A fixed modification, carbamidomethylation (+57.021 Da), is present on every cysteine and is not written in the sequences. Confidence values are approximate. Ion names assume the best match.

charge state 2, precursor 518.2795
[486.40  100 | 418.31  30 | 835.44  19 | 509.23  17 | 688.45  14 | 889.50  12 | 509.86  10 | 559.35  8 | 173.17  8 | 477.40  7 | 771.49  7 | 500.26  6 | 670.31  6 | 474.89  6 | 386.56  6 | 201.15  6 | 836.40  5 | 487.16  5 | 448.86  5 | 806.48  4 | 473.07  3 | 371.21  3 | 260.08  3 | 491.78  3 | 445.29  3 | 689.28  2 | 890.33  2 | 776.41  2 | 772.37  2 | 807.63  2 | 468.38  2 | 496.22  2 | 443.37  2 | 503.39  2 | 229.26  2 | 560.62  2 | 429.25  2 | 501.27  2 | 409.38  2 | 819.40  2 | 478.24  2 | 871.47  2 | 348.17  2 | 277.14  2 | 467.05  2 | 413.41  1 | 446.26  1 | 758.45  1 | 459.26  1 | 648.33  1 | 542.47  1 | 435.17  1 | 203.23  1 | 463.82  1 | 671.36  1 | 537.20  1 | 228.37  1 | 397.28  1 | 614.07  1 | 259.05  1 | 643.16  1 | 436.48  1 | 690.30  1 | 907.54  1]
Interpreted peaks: 418.31 (y7^2) | 835.44 (y7) | 509.23 (p-H2O^2) | 688.45 (y6) | 889.50 (b8) | 559.35 (y5) | 173.17 (a2) | 670.31 (y6-H2O) | 474.89 (y8^2) | 201.15 (b2) | 836.40 (y7 13C) | 371.21 (y3-NH3) | 260.08 (y2) | 445.29 (y4) | 689.28 (y6 13C) | 890.33 (b8 13C) | 776.41 (b7)
Sequence: SLM[Oxidation]ENGKIK
Conf.: almost certain, 99%
Formula: C43H78N12O15S | Calculated mass: 1034.5430 Da | Mass error: +1.4 ppm | Share of listed intensity explained: 41% | Cleavages seen: 7 of 8 | Protein match: Apolipoprotein D (APOD, P05090) | Residues: 67-75 | Organism: Homo sapiens | Precursor neutral mass: 1034.544 Da | Peptide ends: one end was not made by the enzyme | Order not fixed by the main ion series: G6-K7

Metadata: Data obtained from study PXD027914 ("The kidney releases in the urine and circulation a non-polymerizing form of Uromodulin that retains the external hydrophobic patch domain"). The biological source of the sample is Homo sapiens. The sample: method: Orbitrap Fusion Lumos, chymotrypsin digest, CID. The digestion used chymotrypsin. Fragmentation = CID. Fragment masses are of low resolution, good to about 0.5 m/z.